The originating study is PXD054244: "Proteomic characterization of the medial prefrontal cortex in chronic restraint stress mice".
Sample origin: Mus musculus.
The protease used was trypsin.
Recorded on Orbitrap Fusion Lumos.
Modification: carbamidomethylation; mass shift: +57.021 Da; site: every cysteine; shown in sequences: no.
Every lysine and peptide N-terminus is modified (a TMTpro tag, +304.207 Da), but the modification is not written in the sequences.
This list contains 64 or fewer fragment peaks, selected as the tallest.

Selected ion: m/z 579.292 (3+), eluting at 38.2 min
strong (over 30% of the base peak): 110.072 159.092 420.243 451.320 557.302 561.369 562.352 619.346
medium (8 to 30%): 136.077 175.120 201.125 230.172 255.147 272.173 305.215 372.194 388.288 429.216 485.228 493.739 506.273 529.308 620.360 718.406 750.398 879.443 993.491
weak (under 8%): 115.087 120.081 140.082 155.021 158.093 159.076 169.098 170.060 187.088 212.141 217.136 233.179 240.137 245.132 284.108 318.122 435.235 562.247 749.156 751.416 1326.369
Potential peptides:
* DHWNEMLAYPR	0.99
Monoisotopic mass: 1734.8473 Da | Explained intensity: 56% | Cleavages seen: 9 of 10 | Observed mass: 1734.854 Da | Order not shown by the fragments: M6-L7
Peak assignments: 110.072: imm. H, 136.077: imm. Y, 158.093: y1-NH3+, 159.092: imm. W, 175.120: y1+, 217.136: int(ML-CO), 245.132: int(ML), 255.147: y2-NH3+, 272.173: y2+, 305.215: whole tag, 372.194: b3++, 420.243: b1+, 429.216: b4++, 435.235: y3+, 485.228: b5-NH3++, 493.739: b5++, 506.273: y4+, 529.308: a2+, 557.302: b2+, 750.398: y6+, 879.443: y7+, 993.491: y8+